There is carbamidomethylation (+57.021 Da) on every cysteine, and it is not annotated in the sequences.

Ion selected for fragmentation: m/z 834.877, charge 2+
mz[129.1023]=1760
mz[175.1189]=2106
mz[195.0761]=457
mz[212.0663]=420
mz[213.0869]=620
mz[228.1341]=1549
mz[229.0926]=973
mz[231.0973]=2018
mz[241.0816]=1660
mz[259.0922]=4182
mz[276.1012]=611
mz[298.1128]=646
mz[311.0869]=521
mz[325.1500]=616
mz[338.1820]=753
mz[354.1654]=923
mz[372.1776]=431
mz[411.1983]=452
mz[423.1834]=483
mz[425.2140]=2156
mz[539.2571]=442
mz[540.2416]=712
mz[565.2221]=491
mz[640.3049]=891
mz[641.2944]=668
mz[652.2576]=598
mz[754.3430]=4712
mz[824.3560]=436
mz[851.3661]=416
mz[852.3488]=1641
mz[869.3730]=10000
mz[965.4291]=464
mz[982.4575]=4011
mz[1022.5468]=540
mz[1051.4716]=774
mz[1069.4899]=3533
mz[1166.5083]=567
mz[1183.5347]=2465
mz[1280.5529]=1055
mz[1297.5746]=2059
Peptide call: EELNNSIN[+0.9840]NTNSYR (high)
Mods: deamidation on N8 | Chemical formula: C67H105N21O29 | Theoretical neutral mass: 1667.7387 Da | Bond coverage: 12 of 13 | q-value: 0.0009 | Observed mass: 1667.739 Da | Order taken from the database: none
What each peak is:
ion	m/z
y1	175.1189
internal-LN	228.1341
internal-NN	229.0926
a2	231.0973
b2-H2O	241.0816
b2	259.0922
y2	338.1820
b3-H2O	354.1654
b3	372.1776
y3	425.2140
y4	539.2571
y5	640.3049
y6	754.3430
y7-H2O	851.3661
y7-NH3	852.3488
y7	869.3730
y8-NH3	965.4291
y8	982.4575
y9-H2O	1051.4716
y9	1069.4899
y10-NH3	1166.5083
y10	1183.5347
y11-NH3	1280.5529
y11	1297.5746

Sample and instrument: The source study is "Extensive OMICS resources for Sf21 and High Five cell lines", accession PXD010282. Organisms in this study: Spodoptera frugiperda and Trichoplusia ni. Sample conditions: strain: Sf21; material: cells; extract: tryptic peptides, high pH reversed-phase prefractionated; method: MaxQuant Andromeda peak list, HCD FTMS. Digested with trypsin. Fragments with a clear isotope pattern were recalculated as singly charged ions.